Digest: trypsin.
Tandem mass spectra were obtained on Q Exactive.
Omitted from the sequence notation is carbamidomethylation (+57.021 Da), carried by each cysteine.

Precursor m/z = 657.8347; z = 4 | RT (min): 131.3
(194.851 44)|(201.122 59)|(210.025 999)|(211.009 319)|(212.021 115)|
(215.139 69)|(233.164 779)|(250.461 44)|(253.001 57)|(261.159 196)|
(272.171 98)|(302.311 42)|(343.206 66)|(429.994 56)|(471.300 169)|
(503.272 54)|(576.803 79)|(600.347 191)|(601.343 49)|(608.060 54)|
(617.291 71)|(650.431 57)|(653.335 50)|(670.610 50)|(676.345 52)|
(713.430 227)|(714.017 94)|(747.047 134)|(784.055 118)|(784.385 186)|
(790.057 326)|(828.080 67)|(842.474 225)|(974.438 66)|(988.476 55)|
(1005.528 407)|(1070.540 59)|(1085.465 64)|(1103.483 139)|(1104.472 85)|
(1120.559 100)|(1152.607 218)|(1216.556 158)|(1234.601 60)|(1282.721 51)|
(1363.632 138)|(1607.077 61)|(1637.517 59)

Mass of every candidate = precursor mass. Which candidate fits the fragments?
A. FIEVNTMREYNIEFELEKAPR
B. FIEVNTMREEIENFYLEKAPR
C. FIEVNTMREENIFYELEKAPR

Best fit: C

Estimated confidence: 0.99
Peak assignments: 233.16: a2 | 261.16: b2 | 272.17: y2 | 343.21: y3 | 471.30: y4 | 503.27: y8^2 | 576.80: y9^2 | 600.35: y5 | 653.34: p-H2O^4 | 713.43: y6 | 714.02: y17^3 | 747.05: y18^3 | 790.06: y19^3 | 842.47: y7 | 1005.53: y8 | 1070.54: y17^2 | 1120.56: b9 | 1152.61: y9 | 1363.63: b11